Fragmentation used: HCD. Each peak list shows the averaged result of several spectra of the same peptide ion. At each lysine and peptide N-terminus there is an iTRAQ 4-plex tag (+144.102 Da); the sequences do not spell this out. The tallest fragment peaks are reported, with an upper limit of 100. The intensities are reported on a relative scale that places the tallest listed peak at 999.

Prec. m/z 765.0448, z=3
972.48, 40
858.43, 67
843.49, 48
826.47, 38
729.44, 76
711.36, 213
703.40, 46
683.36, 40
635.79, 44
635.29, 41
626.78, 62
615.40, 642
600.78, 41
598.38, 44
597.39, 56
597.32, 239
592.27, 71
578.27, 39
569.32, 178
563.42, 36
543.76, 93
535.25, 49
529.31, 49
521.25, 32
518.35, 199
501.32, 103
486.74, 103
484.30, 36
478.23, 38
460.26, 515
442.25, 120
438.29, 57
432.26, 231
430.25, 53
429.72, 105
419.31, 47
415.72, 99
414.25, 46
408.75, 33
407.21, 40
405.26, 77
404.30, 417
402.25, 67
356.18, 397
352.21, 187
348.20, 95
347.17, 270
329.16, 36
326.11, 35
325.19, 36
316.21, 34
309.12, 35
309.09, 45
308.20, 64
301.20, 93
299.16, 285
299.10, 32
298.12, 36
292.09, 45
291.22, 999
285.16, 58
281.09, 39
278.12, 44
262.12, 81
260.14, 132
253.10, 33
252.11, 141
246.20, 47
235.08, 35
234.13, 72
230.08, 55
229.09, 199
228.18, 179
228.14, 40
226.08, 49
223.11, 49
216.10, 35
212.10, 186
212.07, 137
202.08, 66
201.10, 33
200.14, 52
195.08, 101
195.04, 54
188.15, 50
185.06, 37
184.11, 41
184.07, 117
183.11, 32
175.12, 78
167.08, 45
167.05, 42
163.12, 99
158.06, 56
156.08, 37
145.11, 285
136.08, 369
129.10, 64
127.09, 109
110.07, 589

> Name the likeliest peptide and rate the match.
#1 DSIHNFNNNSYNNPNLK	99%

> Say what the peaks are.
y1	291.22
y2	404.30
y3	518.35
y4	615.40
y4^2+	308.20
y5	729.44
y6	843.49
b1	260.14
b2	347.17
b3	460.26
b4	597.32
b4^2+	299.16
b5	711.36
b5^2+	356.18
b6	858.43
b6^2+	429.72
b7	972.48
b7^2+	486.74
b8^2+	543.76
b9^2+	600.78
y3-NH3	501.32
y4-H2O	597.39
y4-NH3	598.38
y6-NH3	826.47
b2-H2O	329.16
b3-H2O	442.25
b7-NH3^2+	478.23
b8-NH3^2+	535.25
b9-NH3^2+	592.27
b10-H2O^2+	635.29
a3	432.26
a4	569.32
a5	683.36
int NS-H2O	184.07
int NP-CO	184.11
int NL-CO	200.14
int NN-CO	201.10
int NS	202.08
int NP	212.10
int NL	228.14
int NN	229.09
int NF-CO	234.13
int HN	252.11
int NF	262.12
int YN	278.12
int PNL	325.19
H immonium	110.07
Y immonium	136.08
tag ion	145.11
b10-H2O^2+ M+1	635.79

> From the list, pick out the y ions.
y1, y2, y3, y4, y5 and y6.